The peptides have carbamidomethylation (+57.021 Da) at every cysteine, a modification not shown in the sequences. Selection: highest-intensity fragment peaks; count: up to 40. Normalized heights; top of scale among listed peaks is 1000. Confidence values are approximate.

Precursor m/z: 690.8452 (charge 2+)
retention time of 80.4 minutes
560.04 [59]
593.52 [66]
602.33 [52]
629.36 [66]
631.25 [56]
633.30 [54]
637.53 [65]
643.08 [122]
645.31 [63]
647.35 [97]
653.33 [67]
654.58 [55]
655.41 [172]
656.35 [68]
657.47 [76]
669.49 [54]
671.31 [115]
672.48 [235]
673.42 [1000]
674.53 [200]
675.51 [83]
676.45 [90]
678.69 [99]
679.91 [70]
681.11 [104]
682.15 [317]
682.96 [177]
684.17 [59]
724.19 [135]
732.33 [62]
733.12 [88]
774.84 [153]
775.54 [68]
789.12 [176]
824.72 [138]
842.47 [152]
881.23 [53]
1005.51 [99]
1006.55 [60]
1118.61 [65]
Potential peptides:
1) FDLYNAYLAYK (very likely)
Formula: C68H93N13O18
Calculated mass: 1379.6762 Da
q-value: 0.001
Protein: Probable M18 family aminopeptidase 1 (apeA, P0C925)
Matched peaks:
| m/z | ion |
|---|---|
| 653.33 | b5+ |
| 657.47 | y5+ |
| 682.15 | precursor-H2O++ |
| 842.47 | y7+ |
| 1005.51 | y8+ |
| 1006.55 | y8+ M+1 |
| 1118.61 | y9+ |

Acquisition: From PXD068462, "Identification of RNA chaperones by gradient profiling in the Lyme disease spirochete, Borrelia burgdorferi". Organism of origin: Borreliella burgdorferi. The sample: run type: fraction series; strain: B31-5A4; material: cell lysate; medium: BSK-II medium; extract: glycerol gradient 10-40% fraction; fraction: fraction 5. The enzyme used for digestion was trypsin. Precursors were fragmented using CID; instrument: LTQ Orbitrap Velos. Fragment masses are of low resolution, good to about 0.5 m/z.